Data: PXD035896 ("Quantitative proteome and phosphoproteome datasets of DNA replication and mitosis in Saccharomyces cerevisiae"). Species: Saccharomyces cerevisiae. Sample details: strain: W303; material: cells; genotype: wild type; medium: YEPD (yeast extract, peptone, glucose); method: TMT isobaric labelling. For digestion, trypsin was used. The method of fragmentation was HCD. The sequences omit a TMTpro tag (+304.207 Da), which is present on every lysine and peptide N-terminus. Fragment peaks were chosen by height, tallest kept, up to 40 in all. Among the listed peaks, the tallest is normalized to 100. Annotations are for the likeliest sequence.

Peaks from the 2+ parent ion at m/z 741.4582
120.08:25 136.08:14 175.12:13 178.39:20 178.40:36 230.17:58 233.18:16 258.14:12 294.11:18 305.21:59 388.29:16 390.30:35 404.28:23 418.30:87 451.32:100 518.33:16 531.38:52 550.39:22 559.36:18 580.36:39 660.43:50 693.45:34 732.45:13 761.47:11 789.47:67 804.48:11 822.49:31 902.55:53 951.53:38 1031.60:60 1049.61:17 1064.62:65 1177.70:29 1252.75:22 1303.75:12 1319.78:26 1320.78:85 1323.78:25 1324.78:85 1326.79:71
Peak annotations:
| m/z | ion |
|---|---|
| 451.32 | y1 |
| 580.36 | y2 |
| 693.45 | y3 |
| 822.49 | y4 |
| 951.53 | y5 |
| 1064.62 | y6 |
| 418.30 | b1 |
| 531.38 | b2 |
| 660.43 | b3 |
| 789.47 | b4 |
| 902.55 | b5 |
| 1031.60 | b6 |
| 804.48 | y4-18 |
| 390.30 | a1 |
| 761.47 | a4 |
| 732.45 | precursor-18^2 |
| 305.21 | cleaved tag |
First choice: LLEELEK (80%); alternatively ILEELEK (15%)
The I/L forms fit the peaks equally well.
Precursor neutral mass: 1480.902 Da